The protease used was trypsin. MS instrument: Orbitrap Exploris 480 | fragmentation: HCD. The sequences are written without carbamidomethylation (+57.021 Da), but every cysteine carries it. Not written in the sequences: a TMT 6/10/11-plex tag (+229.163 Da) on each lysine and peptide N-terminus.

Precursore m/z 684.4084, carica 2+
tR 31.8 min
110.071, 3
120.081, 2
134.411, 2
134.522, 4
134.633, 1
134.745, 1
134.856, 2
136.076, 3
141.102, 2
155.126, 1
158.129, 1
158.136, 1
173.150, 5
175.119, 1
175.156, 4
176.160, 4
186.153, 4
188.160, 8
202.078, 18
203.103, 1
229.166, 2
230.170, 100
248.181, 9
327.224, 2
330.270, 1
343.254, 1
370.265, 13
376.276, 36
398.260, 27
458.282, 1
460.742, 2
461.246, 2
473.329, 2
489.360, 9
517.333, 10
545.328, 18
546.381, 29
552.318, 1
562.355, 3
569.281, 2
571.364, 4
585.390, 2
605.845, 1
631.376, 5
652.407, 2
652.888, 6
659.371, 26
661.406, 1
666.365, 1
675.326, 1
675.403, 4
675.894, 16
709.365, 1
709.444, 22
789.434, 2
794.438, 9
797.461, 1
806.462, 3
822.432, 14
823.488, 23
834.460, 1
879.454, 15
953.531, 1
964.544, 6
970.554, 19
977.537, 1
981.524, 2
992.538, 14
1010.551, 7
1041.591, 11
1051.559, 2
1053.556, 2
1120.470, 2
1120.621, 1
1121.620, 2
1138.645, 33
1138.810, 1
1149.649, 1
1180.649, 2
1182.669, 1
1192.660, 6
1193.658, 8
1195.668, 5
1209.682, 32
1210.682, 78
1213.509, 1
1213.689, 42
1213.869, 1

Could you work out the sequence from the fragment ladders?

At charge 2+, a precursor m/z of 684.4084 gives a neutral mass of 1366.802 Da.

y series, read from the C-terminus, beginning at water plus a proton (19.018):
y1 376.276: +357.258 = K(+229.16)
y2 489.360: +113.084 = L/I
y3 546.381: +57.021 = G
y4 709.444: +163.063 = Y
y5 823.488: +114.044 = N
y6 970.554: +147.066 = F
y7 1041.591: +71.037 = A
Difference between MH+ and the last y ion: 326.22 = P with the terminal +229.16

b series from the N-terminal end, starting value H+ (1.007):
b1 327.224: +326.217 = P with the terminal +229.16
b2 398.260: +71.036 = A
b3 545.328: +147.068 = F
b4 659.371: +114.043 = N
b5 822.432: +163.061 = Y
b6 879.454: +57.022 = G
b7 992.538: +113.084 = L/I
Final b -> MH+ less water: 357.26 = K(+229.16)

The match is PAFNYGLK (calculated mass 1366.801 Da). The mass differences alone cannot distinguish L from I.

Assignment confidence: confident
Assignments:
- 376.276: y1
- 489.360: y2
- 546.381: y3
- 709.444: y4
- 823.488: y5
- 970.554: y6
- 1041.591: y7
- 327.224: b1
- 398.260: b2
- 545.328: b3
- 659.371: b4
- 822.432: b5
- 879.454: b6
- 992.538: b7
- 806.462: y5-17
- 953.531: y6-17
- 370.265: a2
- 517.333: a3
- 631.376: a4
- 794.438: a5
- 964.544: a7
- 675.403: p-18(2+)
- 675.894: p-17(2+)
- 120.081: imm(F)
- 136.076: imm(Y)
- 230.170: tag ion